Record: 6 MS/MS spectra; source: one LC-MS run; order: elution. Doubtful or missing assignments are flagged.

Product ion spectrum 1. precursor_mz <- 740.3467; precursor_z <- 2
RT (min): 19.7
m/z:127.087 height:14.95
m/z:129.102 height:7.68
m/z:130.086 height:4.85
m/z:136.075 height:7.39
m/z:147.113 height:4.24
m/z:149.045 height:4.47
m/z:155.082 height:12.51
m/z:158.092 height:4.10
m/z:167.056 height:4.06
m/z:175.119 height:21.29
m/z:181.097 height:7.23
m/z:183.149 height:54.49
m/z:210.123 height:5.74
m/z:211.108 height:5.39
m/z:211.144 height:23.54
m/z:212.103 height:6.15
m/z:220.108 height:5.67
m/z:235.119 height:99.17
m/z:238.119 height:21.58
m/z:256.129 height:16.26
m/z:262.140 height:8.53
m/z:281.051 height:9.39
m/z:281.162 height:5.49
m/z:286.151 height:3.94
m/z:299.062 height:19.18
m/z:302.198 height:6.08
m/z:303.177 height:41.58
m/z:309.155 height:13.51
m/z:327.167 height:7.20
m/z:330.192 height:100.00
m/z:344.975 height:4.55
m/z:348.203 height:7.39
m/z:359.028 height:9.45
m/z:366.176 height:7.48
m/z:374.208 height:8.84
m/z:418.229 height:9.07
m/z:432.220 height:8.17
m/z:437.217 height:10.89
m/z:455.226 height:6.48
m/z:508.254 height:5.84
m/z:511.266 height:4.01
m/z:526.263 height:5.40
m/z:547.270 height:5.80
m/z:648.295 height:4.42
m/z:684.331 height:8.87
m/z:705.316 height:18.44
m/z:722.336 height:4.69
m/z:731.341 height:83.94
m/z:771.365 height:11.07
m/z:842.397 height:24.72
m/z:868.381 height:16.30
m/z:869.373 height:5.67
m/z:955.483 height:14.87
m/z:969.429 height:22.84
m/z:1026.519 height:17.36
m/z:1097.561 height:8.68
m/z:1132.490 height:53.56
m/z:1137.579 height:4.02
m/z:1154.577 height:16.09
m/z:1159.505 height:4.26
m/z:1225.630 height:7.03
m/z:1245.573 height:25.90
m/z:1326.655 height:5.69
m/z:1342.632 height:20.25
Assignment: HPIYTYGSEEQR 99%
Labelled peaks: 175.12 -> y1, 303.18 -> y2, 432.22 -> y3, 648.30 -> y5, 705.32 -> y6, 868.38 -> y7, 969.43 -> y8, 1132.49 -> y9, 1245.57 -> y10, 1342.63 -> y11, 235.12 -> b2, 348.20 -> b3, 511.27 -> b4, 158.09 -> y1-17, 286.15 -> y2-17, 330.19 -> b3-18, 1159.51 -> b10-18, 731.34 -> prec-18^2, 183.15 -> int PI-28, 211.14 -> int PI, 374.21 -> int PIY, 136.08 -> immonium Y

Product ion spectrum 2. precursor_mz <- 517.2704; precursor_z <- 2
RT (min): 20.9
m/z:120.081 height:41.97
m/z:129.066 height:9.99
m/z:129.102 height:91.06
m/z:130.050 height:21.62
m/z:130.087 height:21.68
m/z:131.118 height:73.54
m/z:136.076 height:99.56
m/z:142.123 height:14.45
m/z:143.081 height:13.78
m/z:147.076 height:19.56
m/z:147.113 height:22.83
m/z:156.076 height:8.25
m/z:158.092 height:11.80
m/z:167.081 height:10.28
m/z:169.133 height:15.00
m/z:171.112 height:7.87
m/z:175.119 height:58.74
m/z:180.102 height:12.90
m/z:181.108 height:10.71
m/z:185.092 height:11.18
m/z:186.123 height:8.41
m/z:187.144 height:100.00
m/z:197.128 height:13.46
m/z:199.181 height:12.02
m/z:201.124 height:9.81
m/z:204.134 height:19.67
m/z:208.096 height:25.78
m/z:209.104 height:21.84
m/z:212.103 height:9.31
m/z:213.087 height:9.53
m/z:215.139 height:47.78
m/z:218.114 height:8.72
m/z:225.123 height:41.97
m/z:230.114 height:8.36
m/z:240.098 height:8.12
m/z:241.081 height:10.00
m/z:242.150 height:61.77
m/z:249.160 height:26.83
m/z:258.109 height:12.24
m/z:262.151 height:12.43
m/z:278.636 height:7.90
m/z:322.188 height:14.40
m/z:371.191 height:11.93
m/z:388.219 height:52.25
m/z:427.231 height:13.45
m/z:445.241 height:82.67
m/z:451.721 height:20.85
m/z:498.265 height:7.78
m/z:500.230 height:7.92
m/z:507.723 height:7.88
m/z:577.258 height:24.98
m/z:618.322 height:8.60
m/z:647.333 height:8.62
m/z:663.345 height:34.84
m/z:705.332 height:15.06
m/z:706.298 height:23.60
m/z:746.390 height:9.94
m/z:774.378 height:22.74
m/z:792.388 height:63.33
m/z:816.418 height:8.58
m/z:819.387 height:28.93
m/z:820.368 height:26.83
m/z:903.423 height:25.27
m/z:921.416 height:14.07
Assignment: LQEFAGPSGK 99%
Labelled peaks: 147.11 -> y1, 204.13 -> y2, 388.22 -> y4, 445.24 -> y5, 663.35 -> y7, 792.39 -> y8, 242.15 -> b2, 371.19 -> b3, 129.10 -> y1-18, 130.09 -> y1-17, 186.12 -> y2-18, 427.23 -> y5-18, 498.27 -> y6-18, 774.38 -> y8-18, 903.42 -> y9-17, 451.72 -> y9-18^2, 225.12 -> b2-17, 120.08 -> immonium F

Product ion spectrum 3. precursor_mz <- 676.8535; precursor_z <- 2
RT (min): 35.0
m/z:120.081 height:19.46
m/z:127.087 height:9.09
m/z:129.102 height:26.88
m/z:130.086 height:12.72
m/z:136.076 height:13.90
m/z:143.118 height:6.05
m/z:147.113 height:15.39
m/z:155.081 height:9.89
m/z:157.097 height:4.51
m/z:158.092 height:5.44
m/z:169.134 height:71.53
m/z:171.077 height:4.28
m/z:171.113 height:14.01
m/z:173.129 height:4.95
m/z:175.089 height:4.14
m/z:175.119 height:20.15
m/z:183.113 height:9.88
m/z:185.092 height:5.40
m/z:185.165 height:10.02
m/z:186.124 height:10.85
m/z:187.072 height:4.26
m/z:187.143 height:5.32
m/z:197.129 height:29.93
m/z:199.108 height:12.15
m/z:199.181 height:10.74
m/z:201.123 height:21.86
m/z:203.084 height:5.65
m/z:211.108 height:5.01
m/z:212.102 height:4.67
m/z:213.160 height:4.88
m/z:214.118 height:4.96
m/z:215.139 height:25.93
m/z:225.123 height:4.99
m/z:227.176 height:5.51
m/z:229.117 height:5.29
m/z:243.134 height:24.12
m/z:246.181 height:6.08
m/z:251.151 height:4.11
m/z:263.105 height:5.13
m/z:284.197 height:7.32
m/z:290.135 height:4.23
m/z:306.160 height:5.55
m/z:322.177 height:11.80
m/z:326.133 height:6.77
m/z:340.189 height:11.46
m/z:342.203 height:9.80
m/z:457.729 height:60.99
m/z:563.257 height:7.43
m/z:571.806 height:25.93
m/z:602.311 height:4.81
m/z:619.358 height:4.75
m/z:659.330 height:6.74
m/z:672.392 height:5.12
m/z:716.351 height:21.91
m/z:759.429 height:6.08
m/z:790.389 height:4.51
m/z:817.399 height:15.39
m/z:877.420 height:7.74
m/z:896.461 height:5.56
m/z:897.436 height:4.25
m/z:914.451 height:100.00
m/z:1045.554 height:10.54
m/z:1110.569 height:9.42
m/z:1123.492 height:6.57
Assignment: ELPVPTGGPMAGAR 99%
Labelled peaks: 175.12 -> y1, 602.31 -> y6, 659.33 -> y7, 716.35 -> y8, 817.40 -> y9, 914.45 -> y10, 457.73 -> y10^2, 1110.57 -> y12, 243.13 -> b2, 340.19 -> b3, 158.09 -> y1-17, 225.12 -> b2-18, 322.18 -> b3-18, 215.14 -> a2, 212.10 -> int GGP

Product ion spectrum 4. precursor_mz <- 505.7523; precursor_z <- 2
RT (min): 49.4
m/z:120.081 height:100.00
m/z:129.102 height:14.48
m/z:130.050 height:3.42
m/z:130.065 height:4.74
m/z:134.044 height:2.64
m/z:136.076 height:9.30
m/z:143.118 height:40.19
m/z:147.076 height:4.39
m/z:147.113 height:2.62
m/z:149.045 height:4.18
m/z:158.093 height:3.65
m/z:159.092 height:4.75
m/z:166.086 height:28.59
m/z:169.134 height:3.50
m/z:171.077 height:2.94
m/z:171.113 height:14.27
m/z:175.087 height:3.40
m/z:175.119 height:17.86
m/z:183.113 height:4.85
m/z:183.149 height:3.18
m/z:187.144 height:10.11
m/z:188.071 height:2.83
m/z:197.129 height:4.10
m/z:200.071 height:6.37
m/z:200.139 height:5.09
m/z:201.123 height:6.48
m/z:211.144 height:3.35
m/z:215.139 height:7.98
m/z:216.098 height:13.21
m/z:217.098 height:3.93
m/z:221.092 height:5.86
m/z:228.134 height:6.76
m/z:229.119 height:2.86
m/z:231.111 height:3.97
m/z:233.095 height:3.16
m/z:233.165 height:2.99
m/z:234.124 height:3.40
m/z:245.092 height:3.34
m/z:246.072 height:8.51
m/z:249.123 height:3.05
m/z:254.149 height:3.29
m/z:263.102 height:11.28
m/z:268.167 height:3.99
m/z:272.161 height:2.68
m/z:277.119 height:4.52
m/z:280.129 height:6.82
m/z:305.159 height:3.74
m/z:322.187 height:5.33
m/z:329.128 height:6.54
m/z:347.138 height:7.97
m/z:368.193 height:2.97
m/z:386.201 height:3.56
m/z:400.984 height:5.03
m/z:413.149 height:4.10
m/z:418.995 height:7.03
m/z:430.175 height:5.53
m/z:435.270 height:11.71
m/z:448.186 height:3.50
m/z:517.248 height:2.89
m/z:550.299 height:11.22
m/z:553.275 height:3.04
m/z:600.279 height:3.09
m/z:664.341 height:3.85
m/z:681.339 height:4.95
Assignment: AVTNMTLNF 99%
Labelled peaks: 166.09 -> y1, 280.13 -> y2, 171.11 -> b2, 272.16 -> b3, 386.20 -> b4, 517.25 -> b5, 263.10 -> y2-17, 254.15 -> b3-18, 368.19 -> b4-18, 600.28 -> b6-18, 143.12 -> a2, 183.11 -> int VT-18, 187.14 -> int TL-28, 197.13 -> int TL-18, 200.14 -> int LN-28, 201.12 -> int VT, 215.14 -> int TL, 216.10 -> int TN, 228.13 -> int LN, 233.10 -> int MT, 329.13 -> int TNM-18, 347.14 -> int TNM, 448.19 -> int TNMT, 120.08 -> immonium F

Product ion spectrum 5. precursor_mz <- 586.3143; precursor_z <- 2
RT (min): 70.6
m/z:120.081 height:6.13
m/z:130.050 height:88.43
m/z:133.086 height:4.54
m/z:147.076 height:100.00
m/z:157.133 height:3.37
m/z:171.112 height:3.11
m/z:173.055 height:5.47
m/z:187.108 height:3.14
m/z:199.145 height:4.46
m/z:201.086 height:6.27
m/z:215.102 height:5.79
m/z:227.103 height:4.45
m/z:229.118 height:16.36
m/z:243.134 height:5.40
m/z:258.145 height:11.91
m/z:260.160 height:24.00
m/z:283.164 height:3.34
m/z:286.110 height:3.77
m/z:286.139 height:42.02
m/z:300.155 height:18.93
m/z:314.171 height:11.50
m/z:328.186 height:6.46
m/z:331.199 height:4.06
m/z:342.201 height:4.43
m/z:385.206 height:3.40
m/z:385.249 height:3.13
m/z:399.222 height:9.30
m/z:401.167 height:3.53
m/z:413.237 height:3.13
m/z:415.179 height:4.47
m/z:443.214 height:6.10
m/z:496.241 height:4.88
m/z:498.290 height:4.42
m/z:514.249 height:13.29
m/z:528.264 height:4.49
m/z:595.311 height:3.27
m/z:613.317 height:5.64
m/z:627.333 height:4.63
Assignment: DGLLDVVEALQ 99%
Labelled peaks: 147.08 -> y1, 260.16 -> y2, 331.20 -> y3, 173.06 -> b2, 286.14 -> b3, 399.22 -> b4, 514.25 -> b5, 613.32 -> b6, 130.05 -> y1-17, 243.13 -> y2-17, 314.17 -> y3-17, 443.21 -> y4-17, 496.24 -> b5-18, 595.31 -> b6-18, 258.15 -> a3, 171.11 -> int GL, 187.11 -> int DV-28, 199.15 -> int VV, 201.09 -> int EA, 215.10 -> int DV, 229.12 -> int LD, 300.16 -> int VEA, 328.19 -> int LDV, 342.20 -> int LLD, 413.24 -> int VEAL

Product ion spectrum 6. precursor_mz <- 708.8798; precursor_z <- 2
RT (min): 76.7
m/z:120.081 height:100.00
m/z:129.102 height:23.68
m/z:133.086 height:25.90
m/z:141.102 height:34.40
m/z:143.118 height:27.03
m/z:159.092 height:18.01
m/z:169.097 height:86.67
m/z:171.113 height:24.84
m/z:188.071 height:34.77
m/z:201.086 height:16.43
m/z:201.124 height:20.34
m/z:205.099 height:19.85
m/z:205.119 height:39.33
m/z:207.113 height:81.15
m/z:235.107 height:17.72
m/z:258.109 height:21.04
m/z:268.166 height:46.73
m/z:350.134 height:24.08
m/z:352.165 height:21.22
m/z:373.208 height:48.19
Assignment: AEGLWNLFLPAVS 75%
Labelled peaks: 205.12 -> y2, 373.21 -> y4, 201.09 -> b2, 258.11 -> b3, 268.17 -> int PAV, 120.08 -> immonium F, 159.09 -> immonium W

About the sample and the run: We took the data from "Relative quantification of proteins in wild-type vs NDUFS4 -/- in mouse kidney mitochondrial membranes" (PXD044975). Species: Mus musculus. The sample: material: kidney mitochondrial membranes; genotype: wild type; health: healthy; time: age 4-5 weeks. Cleavage enzyme: trypsin. Fragment spectra were generated by HCD and measured on Q Exactive HF.